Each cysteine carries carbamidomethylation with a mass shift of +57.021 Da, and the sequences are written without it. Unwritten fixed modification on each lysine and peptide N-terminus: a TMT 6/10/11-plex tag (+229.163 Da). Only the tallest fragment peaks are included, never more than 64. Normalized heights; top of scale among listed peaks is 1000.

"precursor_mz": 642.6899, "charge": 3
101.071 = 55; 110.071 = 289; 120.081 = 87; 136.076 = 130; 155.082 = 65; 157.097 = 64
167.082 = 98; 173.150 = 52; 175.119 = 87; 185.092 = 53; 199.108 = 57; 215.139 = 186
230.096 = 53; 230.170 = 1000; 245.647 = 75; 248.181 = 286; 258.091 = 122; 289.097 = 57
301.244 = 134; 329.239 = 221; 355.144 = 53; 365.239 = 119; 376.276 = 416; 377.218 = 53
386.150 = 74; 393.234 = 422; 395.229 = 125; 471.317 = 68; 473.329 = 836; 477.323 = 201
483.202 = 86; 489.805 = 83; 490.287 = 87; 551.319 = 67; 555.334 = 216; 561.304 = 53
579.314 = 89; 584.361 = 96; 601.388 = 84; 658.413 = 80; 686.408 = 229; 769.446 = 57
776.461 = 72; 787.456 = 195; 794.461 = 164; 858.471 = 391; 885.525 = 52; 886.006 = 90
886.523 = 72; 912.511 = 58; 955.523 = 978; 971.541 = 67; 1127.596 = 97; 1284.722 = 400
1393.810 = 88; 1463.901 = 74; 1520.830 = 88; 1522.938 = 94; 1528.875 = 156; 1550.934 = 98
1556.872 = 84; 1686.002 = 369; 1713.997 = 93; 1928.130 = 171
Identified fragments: 101.07 [imm(Q)], 136.08 [imm(Y)], 230.17 [cleaved tag], 355.14 [int PPC], 365.24 [a1+], 376.28 [y1+], 386.15 [int PCQ], 393.23 [b1+], 395.23 [int PPVT], 473.33 [y2+], 483.20 [int PPCQ], 490.29 [b2+], 561.30 [y8-H2O++], 579.31 [int PPVTPS], 584.36 [y3-NH3+], 601.39 [y3+], 658.41 [a4+], 686.41 [b4+], 769.45 [b5-H2O+], 787.46 [b5+], 858.47 [y5+], 955.52 [y6+], 971.54 [b7+]
Putative peptide: YPPVTPSPPCQPK
Confidence: 99%
Monoisotopic mass: 1925.0487 Da
Intensity explained: 53%
Bonds covered: 9 of 12
Precursor neutral mass: 1925.048 Da

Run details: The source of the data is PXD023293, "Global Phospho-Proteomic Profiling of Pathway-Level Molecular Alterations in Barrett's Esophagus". The sample under study is from Homo sapiens. The sample was digested using trypsin. These spectra were measured on Q Exactive HF-X. Where isotope peaks gave a fragment's charge, it was converted to its singly charged m/z.